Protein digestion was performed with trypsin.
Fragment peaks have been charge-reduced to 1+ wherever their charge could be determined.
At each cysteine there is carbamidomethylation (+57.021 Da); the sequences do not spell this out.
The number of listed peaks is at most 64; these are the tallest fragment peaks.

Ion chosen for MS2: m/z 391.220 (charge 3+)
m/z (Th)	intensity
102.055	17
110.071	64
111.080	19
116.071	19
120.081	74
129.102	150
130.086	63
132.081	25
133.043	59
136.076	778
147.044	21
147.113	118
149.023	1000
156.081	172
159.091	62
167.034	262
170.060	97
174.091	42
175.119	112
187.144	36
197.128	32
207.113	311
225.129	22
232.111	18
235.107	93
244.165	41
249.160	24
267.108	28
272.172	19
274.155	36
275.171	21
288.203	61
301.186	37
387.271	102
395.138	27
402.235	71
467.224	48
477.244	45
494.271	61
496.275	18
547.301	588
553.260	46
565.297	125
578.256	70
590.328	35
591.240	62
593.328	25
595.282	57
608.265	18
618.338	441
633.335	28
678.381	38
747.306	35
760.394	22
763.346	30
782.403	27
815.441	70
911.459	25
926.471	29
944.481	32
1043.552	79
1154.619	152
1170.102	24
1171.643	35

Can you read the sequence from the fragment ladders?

The 3+ precursor at m/z 391.220 corresponds to a neutral mass of 1170.638 Da.

y-ion ladder, read starting at the C-terminus, from H2O plus a proton (19.018):
y1 147.113: +128.095 = K
y2 244.165: +97.052 = P
y3 301.186: +57.021 = G
y4 402.235: +101.049 = T
y5 565.297: +163.062 = Y
y6 678.381: +113.084 = L/I
y7 815.441: +137.060 = H
y8 944.481: +129.040 = E
y9 1043.552: +99.071 = V
Final y -> MH+: 128.09 = K

The peptide comes out as KVEHIYTGPK, calculated mass 1170.640 Da. Telling L from I takes more than these masses.

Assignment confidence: very high
Peak labels: 102.055 Imm-E, 110.071 Imm-H, 129.102 y1-H2O, 130.086 y1-NH3, 136.076 Imm-Y, 147.113 y1, 244.165 y2, 301.186 y3, 402.235 y4, 477.244 b4-NH3, 494.271 b4, 565.297 y5, 590.328 b5-NH3, 678.381 y6, 815.441 y7, 911.459 b8-NH3, 926.471 y8-H2O, 944.481 y8, 1043.552 y9, 1171.643 parent